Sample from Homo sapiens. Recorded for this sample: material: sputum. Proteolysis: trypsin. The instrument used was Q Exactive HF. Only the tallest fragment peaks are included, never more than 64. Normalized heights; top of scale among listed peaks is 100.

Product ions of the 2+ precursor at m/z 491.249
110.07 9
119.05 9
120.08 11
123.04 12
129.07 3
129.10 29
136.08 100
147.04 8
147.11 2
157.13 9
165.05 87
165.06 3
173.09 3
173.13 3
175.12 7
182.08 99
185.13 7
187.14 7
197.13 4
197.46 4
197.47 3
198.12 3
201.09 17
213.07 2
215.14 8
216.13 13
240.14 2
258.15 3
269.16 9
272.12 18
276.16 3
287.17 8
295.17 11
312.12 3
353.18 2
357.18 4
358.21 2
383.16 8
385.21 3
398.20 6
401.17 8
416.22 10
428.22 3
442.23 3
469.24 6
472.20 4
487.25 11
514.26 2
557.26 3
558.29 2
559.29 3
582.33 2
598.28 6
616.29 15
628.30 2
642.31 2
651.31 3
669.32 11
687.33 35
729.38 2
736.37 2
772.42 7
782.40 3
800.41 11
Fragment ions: 182.08 y1, 295.17 y2, 216.13 b2, 287.17 b3, 416.22 b4, 487.25 b5, 616.29 b6, 687.33 b7, 800.41 b8, 198.12 b2-H2O, 269.16 b3-H2O, 398.20 b4-H2O, 469.24 b5-H2O, 598.28 b6-H2O, 669.32 b7-H2O, 782.40 b8-H2O, 772.42 a8, 157.13 int. AL-CO, 173.09 int. AE-CO, 185.13 int. AL, 201.09 int. AE, 272.12 int. AEA, 385.21 int. AEAL, 401.17 int. AEAE, 136.08 Imm-Y
Putative peptide: SKAEAEALY - confident, 99%
Chemical formula: C43H68N10O16; Calculated monoisotopic mass: 980.4815 Da; Intensity explained: 61%; Cleavages seen: 7 of 8; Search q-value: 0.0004; Measured neutral mass: 980.483 Da; Cleavage: one end was not made by the enzyme